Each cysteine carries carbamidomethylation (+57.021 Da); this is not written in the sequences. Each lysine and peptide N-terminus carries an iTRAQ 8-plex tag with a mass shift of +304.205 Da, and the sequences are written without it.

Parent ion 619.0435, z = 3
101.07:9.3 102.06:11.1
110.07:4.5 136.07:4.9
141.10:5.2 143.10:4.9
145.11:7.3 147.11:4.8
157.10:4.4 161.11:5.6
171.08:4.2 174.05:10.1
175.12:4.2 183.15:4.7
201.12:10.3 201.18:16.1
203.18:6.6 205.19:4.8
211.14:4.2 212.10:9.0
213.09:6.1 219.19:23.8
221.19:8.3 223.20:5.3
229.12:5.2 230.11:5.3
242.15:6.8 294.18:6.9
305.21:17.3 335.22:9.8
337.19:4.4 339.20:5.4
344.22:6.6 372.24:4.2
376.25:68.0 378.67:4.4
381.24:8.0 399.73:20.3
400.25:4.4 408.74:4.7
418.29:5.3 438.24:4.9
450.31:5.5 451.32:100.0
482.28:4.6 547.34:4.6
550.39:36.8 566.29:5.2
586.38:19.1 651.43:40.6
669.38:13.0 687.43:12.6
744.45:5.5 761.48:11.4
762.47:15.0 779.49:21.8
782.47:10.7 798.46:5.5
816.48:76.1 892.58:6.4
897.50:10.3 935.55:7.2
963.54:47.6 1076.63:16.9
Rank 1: APLTEFLQTVK
How sure: very strong, 99%
Elemental formula: C72[13C]14H143N19[15N]2O23
Monoisotopic mass: 1854.1076 Da
Mass error: +0.6 ppm
Matched intensity: 67%
Cleavages seen: 9 of 10
Species: Phaeodactylum tricornutum
Neutral mass: 1854.109 Da
Fragment assignments: {"451.32": "y1", "816.48": "b5", "376.25": "b1", "963.54": "b6", "651.43": "y3", "550.39": "y2", "779.49": "y4", "586.38": "b3", "305.21": "intact tag", "1076.63": "b7", "762.47": "y4-NH3", "687.43": "b4", "761.48": "y4-H2O", "102.06": "immonium E", "201.12": "internal TV", "101.07": "immonium Q", "212.10": "internal QT-H2O", "381.24": "y4-H2O++", "935.55": "a6", "242.15": "internal LQ", "892.58": "y5", "798.46": "b5-H2O", "230.11": "internal QT", "183.15": "internal PL-CO", "211.14": "internal PL"}

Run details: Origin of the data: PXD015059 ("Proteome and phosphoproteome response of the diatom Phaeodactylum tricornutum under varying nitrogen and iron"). Organism: Phaeodactylum tricornutum. The sample: material: cells. The proteins were cleaved with trypsin. Spectra were acquired on LTQ Orbitrap Velos.